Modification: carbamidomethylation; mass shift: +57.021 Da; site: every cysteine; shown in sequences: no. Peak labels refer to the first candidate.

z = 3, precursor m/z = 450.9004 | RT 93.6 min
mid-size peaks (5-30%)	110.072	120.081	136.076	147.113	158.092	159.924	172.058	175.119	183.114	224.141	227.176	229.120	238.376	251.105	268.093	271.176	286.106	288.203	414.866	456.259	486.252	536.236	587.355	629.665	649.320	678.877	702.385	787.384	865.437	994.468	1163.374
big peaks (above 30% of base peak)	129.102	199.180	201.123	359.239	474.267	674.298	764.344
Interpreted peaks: 175.119 y1 +R, 288.203 y2 +L, 359.239 y3 +A, 474.267 y4 +D, 587.355 y5 +I, 702.385 y6 +D, 865.437 y7 +Y, 994.468 y8 +E, 229.120 b2 +DI, 486.252 b4 +KE, 649.320 b5 +Y, 764.344 b6 +D, 158.092 y1-NH3, 271.176 y2-NH3, 456.259 y4-H2O, 201.123 a2, 536.236 int KEYD, 136.076 immonium Y
Best hit: DIKEYDIDALR
Match confidence: 0.99
PTMs: none
Theoretical neutral mass: 1349.6827 Da
Precursor mass error: -2.5 ppm
Bonds covered: 9 of 10
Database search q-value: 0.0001
Protein: Iron-sulfur clusters transporter ATM1, mitochondrial (ATM1, P40416)
Observed mass: 1349.679 Da
Order not fixed by the main ion series: D1-I2

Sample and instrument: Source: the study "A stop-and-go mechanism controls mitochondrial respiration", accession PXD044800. The sample is from Saccharomyces cerevisiae. The sample: material: mitochondria. The digest was prepared with trypsin. Measured on Orbitrap Exploris 480.